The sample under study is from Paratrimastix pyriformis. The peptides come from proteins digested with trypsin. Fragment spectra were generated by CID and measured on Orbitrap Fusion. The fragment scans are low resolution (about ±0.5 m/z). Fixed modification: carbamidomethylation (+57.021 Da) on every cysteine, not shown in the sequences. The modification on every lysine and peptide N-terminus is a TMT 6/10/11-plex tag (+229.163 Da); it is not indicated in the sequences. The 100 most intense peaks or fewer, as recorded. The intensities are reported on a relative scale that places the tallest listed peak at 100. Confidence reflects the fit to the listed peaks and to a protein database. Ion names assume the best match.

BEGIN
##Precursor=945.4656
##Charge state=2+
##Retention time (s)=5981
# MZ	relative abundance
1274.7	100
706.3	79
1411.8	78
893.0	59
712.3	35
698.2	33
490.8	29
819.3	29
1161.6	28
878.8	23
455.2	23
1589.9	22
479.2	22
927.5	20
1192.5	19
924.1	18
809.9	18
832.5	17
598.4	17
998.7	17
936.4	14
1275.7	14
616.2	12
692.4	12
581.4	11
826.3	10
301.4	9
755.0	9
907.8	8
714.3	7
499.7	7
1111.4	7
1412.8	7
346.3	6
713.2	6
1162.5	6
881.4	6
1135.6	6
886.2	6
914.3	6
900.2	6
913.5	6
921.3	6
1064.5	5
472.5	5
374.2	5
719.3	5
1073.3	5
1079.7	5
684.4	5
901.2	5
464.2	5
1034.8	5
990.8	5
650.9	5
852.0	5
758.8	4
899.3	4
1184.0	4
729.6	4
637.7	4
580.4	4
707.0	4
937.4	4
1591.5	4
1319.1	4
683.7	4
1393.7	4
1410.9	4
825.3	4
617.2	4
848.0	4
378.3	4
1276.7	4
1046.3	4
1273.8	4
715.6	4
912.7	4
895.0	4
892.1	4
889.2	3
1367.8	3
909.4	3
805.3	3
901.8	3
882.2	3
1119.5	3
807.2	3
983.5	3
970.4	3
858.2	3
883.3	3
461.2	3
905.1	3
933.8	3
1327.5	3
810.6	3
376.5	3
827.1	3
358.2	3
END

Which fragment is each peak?
* 479.2 = y4+
* 616.2 = y5+ +H
* 1064.5 = y9+
* 1135.6 = y10+ +A
* 1192.5 = y11+ +G
* 1589.9 = y15+
* 301.4 = b1+ +A
* 698.2 = b5+
* 826.3 = b7+ +GA
* 927.5 = b8+ +T
* 998.7 = b9+ +A
* 1161.6 = b10+ +Y
* 1274.7 = b11+ +L
* 1411.8 = b12+ +H
* 706.3 = b12++
* 755.0 = b13++ +P
* 893.0 = b15++ +EF
* 461.2 = y4-H2O+
* 598.4 = y5-H2O+
* 1393.7 = b12-H2O+
* 936.4 = precursor-H2O++
* 617.2 = y5+ isotope
* 1162.5 = b10+ isotope
* 1275.7 = b11+ isotope
* 1412.8 = b12+ isotope

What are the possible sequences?
APANDGATAYLHPEFS [99%]

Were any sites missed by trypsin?
None present.

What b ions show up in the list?
b1, b5, b7, b8, b9, b10, b11, b12, b13 and b15.